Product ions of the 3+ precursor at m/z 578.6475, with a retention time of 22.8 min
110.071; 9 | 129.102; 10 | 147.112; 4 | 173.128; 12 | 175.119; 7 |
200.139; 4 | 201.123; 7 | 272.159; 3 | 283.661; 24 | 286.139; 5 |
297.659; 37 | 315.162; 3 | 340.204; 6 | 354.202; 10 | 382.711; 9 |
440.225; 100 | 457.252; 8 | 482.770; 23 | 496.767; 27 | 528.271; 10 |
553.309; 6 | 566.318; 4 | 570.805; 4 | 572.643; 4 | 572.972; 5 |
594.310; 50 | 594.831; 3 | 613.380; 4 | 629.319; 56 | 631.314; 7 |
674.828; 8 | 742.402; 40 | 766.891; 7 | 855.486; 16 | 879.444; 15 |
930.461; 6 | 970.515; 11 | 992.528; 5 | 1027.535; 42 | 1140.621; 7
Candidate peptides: {"TRQAHIGDIITCHIR": "99%"}
Formula: C73H124N26O21S
Monoisotopic mass: 1732.9155 Da
Error: +3.0 ppm
Matched intensity: 79%
Bonds covered: 9 of 14
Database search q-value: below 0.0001
Protein's organism: Akkermansia muciniphila
Neutral mass: 1732.921 Da
Order not fixed by the main ion series: T1-A4, C12-I14
Fragment ions: 110.071 (imm(H)); 175.119 (y1+); 286.139 (internal IGD); 297.659 (b5++); 315.162 (y5++); 354.202 (b6++); 382.711 (b7++); 440.225 (b8++); 457.252 (b4+); 496.767 (b9++); 528.271 (y4+); 553.309 (b10++); 566.318 (a5+); 572.643 (p-H2O+++); 572.972 (p-NH3+++); 594.310 (b5+); 594.831 (b11-H2O++); 629.319 (y5+); 742.402 (y6+); 855.486 (y7+); 879.444 (b8+); 970.515 (y8+); 992.528 (b9+); 1027.535 (y9+); 1140.621 (y10+)

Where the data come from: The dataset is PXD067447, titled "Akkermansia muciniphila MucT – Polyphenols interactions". Origin (species): Akkermansia muciniphila ATCC BAA-835. Conditions of this sample: strain: MucT (ATCC BAA-835); material: cells; medium: basal medium; treatment: vehicle control; time: 12 h. The protease here was trypsin. Tandem mass spectra were obtained on Orbitrap Exploris 480 by means of HCD fragmentation.